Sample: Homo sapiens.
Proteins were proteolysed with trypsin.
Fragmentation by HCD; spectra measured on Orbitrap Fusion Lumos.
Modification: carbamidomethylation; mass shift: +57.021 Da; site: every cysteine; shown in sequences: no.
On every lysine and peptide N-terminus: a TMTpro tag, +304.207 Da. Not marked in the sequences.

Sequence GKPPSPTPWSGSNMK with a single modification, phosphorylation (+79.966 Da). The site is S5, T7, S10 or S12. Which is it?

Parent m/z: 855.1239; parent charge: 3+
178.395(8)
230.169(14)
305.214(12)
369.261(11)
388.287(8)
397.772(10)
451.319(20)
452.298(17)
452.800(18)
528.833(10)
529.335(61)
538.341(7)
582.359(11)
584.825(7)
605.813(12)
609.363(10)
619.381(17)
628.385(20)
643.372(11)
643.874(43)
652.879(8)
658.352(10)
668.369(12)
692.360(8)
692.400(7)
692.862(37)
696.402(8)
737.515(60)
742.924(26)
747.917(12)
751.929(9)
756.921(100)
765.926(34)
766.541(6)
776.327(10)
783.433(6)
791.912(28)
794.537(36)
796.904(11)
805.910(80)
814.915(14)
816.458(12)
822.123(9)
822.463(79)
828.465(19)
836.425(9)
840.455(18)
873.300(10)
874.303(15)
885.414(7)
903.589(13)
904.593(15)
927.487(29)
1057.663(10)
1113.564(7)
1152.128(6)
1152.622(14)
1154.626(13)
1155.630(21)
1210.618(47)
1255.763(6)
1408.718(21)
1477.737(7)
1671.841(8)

b5 at 1155.630 and y10 at 1408.718: consistent with S5, not with T7. With the modification on S5 there is a fit to y6 at 927.487, b5 at 1155.630 and y8 at 1210.618; with it on S10 there is not. When tested against y6 at 927.487, b5 at 1155.630 and y8 at 1210.618, the placement at S5 holds and the placement at S12 does not. The modification is placed on S5, which gives GKPPS(ph)PTPWSGSNMK.

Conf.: 0.95
Peaks accounted for:
305.214 tag ion
397.772 b2^2
451.319 y1
529.335 b5-H3PO4^2
582.359 y2
605.813 y8^2
628.385 b7-H3PO4^2
668.369 b7-H2O^2
696.402 y3
766.541 a2
783.433 y4
794.537 b2
822.463 precursor-H3PO4^3
836.425 y13-H3PO4^2
840.455 y5
885.414 y13^2
927.487 y6
1057.663 b5-H3PO4
1113.564 y7
1155.630 b5
1210.618 y8
1255.763 b7-H3PO4
1408.718 y10
1477.737 y11-H3PO4
1671.841 y13-H3PO4